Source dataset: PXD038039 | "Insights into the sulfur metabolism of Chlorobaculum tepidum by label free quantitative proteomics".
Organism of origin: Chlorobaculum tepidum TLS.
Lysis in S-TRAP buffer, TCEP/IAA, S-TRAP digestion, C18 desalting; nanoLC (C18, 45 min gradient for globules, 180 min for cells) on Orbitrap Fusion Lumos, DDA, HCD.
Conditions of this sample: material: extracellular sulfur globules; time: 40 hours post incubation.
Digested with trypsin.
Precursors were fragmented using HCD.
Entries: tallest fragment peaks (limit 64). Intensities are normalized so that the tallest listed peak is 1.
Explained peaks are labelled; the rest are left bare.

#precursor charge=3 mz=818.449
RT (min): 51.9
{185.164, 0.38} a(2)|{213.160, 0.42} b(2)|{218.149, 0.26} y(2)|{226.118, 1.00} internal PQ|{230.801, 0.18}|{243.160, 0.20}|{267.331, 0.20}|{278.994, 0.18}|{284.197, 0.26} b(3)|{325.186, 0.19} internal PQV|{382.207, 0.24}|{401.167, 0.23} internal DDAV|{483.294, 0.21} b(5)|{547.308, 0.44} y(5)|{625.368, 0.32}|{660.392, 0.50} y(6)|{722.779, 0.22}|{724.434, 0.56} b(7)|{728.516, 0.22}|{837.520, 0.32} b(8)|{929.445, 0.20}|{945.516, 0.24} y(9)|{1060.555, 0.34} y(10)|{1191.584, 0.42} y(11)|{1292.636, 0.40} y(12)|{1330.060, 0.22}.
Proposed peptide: IVAAQQLLPQVTMDDAVLTDIAK (confidence 0.99)
Modifications: none
Bonds covered: 12 of 22
Precursor neutral mass: 2452.325 Da